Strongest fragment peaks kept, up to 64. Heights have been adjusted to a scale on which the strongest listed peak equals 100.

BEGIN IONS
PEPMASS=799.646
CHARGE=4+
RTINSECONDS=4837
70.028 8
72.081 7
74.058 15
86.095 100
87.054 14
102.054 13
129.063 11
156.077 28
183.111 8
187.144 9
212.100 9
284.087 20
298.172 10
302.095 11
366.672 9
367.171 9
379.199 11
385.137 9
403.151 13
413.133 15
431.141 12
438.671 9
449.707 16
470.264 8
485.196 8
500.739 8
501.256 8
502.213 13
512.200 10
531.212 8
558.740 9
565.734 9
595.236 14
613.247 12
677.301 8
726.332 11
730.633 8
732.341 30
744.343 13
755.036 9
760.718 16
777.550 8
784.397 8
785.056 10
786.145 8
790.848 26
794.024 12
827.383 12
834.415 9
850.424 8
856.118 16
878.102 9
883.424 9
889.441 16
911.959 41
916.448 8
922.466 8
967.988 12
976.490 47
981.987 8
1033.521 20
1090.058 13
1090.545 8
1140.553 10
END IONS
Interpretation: EGDEVTLTATNIEGSQDIVHGLAIPEHNVH, probable
Chemical formula: C136H215N39O50; Monoisotopic mass: 3194.5480 Da; Bond coverage: 12 of 29; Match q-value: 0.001; Protein match: Nitrous-oxide reductase (nosZ, I3R9L6); Location: 595-624; Taxon: Haloferax mediterranei; Observed mass: 3194.555 Da; Peptide ends: one end was not made by the enzyme
Peak labels:
* 72.081 = Imm-V
* 86.095 = Imm-L/I
* 102.054 = a1+
* 156.077 = y1+
* 284.087 = b3-H2O+
* 302.095 = b3+
* 366.672 = y6++
* 413.133 = b4-H2O+
* 431.141 = b4+
* 512.200 = b5-H2O+
* 613.247 = b6-H2O+
* 726.332 = b7-H2O+
* 732.341 = y6+
* 744.343 = b7+
* 760.718 = y21+++
* 784.397 = y22+++
* 827.383 = b8-H2O+
* 889.441 = y25+++
* 911.959 = y17++
* 916.448 = y8+
* 922.466 = y26+++
* 967.988 = y18-NH3++
* 976.490 = y18++
* 1090.058 = y20++
* 1140.553 = b22++

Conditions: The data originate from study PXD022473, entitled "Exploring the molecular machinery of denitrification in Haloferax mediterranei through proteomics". Species: Haloferax mediterranei ATCC 33500. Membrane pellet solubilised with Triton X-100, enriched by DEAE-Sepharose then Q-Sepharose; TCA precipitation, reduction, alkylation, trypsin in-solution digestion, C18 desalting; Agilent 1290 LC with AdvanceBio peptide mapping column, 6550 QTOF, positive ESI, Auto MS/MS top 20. Conditions of this sample: strain: R-4 (ATCC 33500); material: membrane fraction (detergent micelles); genotype: wild type; treatment: anaerobic with 50 mM nitrate (denitrifying); time: 6 days anaerobic incubation; medium: 20% salt water with 0.5% yeast extract; extract: Triton X-100 solubilised membrane proteins; method: reversed-phase peptide LC, positive ESI QTOF, Auto MS/MS. The peptides result from digestion with trypsin. Frag. method: CID.